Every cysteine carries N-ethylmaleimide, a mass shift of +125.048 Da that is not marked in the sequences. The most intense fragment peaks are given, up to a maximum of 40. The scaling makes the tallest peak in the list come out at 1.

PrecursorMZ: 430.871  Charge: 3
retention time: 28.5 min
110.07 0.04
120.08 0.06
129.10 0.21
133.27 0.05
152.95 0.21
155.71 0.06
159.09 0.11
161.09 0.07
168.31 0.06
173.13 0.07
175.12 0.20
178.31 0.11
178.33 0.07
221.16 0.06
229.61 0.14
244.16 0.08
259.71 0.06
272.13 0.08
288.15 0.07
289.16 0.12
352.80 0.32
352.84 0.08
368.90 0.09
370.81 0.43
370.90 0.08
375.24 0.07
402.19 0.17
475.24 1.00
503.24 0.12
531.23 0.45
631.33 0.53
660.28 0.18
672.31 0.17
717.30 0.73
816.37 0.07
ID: RMNEEGVWNR
Match confidence: 99%
Modifications: none
Elemental formula: C53H83N19O17S
Matched intensity: 62%
Observed mass: 1289.591 Da
Interpreted peaks: y1 (175.12) | y2 (289.16) | y3 (475.24) | y5 (631.33) | b2 (288.15) | b3 (402.19) | b4 (531.23) | b5 (660.28) | b6 (717.30) | b7 (816.37) | y2-NH3 (272.13) | y3-NH3²⁺ (229.61) | a4 (503.24) | Imm-W (159.09)

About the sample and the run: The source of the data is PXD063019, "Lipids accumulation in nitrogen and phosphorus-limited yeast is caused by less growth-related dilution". Species listed for the study: Yarrowia lipolytica and Rhodotorula toruloides. The sample: strain: IFO0880; material: cells; method: label-free data-dependent acquisition, Orbitrap Fusion Lumos. The peptides result from digestion with trypsin. Note that fragmentation was by HCD.